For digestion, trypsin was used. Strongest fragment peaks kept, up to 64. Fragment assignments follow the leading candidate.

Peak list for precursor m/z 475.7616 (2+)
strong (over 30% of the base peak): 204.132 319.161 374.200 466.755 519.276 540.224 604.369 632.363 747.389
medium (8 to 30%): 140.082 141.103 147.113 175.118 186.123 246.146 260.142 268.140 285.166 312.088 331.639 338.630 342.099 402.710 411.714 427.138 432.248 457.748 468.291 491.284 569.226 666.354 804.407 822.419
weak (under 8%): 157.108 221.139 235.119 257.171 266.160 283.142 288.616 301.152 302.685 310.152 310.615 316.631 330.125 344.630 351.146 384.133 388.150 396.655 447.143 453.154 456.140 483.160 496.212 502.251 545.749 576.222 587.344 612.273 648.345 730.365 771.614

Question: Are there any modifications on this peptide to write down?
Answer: Negative.

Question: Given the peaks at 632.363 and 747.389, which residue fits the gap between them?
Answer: The residue mass of aspartate (D) is 115.027, which matches the gap of 115.026.

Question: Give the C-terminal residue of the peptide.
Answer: Lysine, written K.

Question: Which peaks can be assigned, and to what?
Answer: 147.113 -> y1 +K, 204.132 -> y2 +G, 319.161 -> y3 +D, 432.248 -> y4 +L, 666.354 -> y6 +PH, 285.166 -> b2 +RQ, 519.276 -> b4 +PH, 260.142 -> b4++, 632.363 -> b5 +L, 747.389 -> b6 +D, 374.200 -> b6++, 804.407 -> b7 +G, 402.710 -> b7++, 186.123 -> y2-H2O, 301.152 -> y3-H2O, 648.345 -> y6-H2O, 268.140 -> b2-NH3, 502.251 -> b4-NH3, 730.365 -> b6-NH3, 257.171 -> a2, 491.284 -> a4, 604.369 -> a5, 466.755 -> precursor-H2O++, 235.119 -> int(PH)

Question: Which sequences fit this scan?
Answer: RQPHLDGK
Estimated confidence: 99%

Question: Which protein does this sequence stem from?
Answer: Peptidyl-prolyl cis-trans isomerase CYP63 (CYP63, Q9LY75), residues 129 to 136; it is shared, with other genes numbering 2.

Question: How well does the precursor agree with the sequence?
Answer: The error is -0.8 ppm, given a calculated m/z of 475.7620.

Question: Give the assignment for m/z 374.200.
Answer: Peak at m/z 374.200, assigned b6++: the first 6 residues (RQPHLD), charge 2+.